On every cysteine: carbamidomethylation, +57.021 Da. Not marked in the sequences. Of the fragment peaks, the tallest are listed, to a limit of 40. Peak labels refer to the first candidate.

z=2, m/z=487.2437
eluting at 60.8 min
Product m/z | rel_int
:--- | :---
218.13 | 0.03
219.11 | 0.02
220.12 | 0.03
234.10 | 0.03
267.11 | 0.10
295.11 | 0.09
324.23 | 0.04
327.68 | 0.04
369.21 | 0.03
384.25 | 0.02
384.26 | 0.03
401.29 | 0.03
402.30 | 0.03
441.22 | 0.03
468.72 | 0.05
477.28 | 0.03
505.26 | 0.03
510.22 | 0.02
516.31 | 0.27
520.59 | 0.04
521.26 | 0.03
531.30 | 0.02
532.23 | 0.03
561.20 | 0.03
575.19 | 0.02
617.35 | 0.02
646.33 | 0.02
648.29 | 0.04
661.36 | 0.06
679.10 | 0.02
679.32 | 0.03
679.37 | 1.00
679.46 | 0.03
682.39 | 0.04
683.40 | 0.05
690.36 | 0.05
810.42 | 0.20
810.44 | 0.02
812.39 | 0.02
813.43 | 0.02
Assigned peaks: a2 = 267.11, b2 = 295.11, y3-NH3 = 384.26, y3 = 401.29, y4 = 516.31, y5-H2O = 661.36, y5 = 679.37, y6 = 810.42
Proposed peptides:
1) YMYDLLR | 99%
Share of listed intensity explained: 65%; Backbone bonds with an ion: 4 of 6; Measured neutral mass: 972.473 Da

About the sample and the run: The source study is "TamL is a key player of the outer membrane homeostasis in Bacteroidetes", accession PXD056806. Source organism: Flavobacterium johnsoniae. The study asks what the TamA-like lipoprotein TamL does in the Bacteroidota Flavobacterium johnsoniae, using an IPTG-controlled TamL depletion strain. Cells were grown with IPTG (TamL expressed) or without it (TamL depleted), and outer membrane fractions and outer membrane vesicles were compared by label-free proteomics, with lipidomics and pull-downs as further analyses. Experimental condition: medium: CYE medium. Enzyme used for proteolysis: trypsin. Acquired on timsTOF Pro.